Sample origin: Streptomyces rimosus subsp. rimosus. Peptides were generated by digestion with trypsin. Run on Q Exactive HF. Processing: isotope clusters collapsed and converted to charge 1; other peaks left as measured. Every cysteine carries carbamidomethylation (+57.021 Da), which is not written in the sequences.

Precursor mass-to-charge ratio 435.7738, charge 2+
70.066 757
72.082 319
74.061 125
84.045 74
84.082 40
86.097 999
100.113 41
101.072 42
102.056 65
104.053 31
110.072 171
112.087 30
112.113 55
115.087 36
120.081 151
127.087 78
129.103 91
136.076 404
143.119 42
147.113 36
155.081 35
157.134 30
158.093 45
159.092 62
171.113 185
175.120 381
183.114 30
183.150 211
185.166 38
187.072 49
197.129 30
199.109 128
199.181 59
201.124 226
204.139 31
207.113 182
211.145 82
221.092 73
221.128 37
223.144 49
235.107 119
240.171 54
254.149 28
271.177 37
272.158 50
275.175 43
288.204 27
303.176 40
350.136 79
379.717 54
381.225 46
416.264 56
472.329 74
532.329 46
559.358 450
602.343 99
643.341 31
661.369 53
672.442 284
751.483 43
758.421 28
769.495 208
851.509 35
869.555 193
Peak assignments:
- 70.07: Imm-P
- 74.06: a1
- 86.10: Imm-L/I
- 112.09: Imm-R-NH3
- 158.09: y1-NH3
- 171.11: a2
- 175.12: y1
- 183.11: int. LS-H2O
- 183.15: int. PL-CO
- 199.11: b2
- 201.12: int. LS
- 211.15: int. PL
- 271.18: y2-NH3
- 288.20: y2
- 472.33: y4
- 559.36: y5
- 672.44: y6
- 751.48: y7-H2O
- 769.50: y7
Call: TPLSALLR
Estimated confidence: firm
Mods: none
Formula: C39H71N11O11
Calculated mass: 869.5335 Da
Precursor mass error: -0.5 ppm
Matched intensity: 56%
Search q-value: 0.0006
Species: Streptomyces rimosus
Neutral mass: 869.533 Da
Order not fixed by the main ion series: A5-L6